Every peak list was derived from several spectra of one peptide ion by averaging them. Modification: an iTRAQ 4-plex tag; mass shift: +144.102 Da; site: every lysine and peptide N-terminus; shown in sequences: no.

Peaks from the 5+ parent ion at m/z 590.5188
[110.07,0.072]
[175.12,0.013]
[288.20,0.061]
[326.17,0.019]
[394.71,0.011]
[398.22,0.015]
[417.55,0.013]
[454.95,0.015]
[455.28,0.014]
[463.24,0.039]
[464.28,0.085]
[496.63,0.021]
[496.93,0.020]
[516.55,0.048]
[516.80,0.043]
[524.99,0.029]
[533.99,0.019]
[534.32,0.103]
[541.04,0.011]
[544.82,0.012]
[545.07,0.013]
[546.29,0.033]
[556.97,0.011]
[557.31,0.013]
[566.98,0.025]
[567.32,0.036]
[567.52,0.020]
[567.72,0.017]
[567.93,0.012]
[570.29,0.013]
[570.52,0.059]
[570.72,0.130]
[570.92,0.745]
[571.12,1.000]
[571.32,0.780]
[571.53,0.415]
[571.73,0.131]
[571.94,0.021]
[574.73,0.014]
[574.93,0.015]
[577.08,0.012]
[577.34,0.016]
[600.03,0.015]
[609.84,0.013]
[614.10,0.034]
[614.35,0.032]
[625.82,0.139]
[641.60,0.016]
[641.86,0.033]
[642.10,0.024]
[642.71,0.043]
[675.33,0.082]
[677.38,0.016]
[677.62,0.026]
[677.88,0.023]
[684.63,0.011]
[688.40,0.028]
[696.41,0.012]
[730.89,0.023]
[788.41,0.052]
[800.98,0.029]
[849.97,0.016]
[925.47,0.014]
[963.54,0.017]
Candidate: S[Phospho]PSGPKKFFPIPVEHLEEEIR
Chance of being right: 70%
Alternatives: SPS[Phospho]GPKKFFPIPVEHLEEEIR (20%)
The site of the modification is ambiguous.
Species: Mus musculus
Peaks accounted for for the first candidate:
110.07: imm(H)
175.12: y1+
288.20: y2+
326.17: int. PVE
394.71: y6++
398.22: b3-H3PO4+
417.55: y10+++
463.24: y7++
496.93: b9+++
546.29: y4+
566.98: b11+++
567.32: b11+++ iso1
570.92: parent-H3PO4^5
571.12: parent-H3PO4^5 iso1
571.32: parent-H3PO4^5 iso2
571.53: parent-H3PO4^5 iso3
625.82: y10++
675.33: y5+
730.89: y12++
788.41: y6+
800.98: b11-H3PO4++
849.97: b11++
925.47: y7+

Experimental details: The sample comes from Mus musculus. Precursor fragmentation: HCD.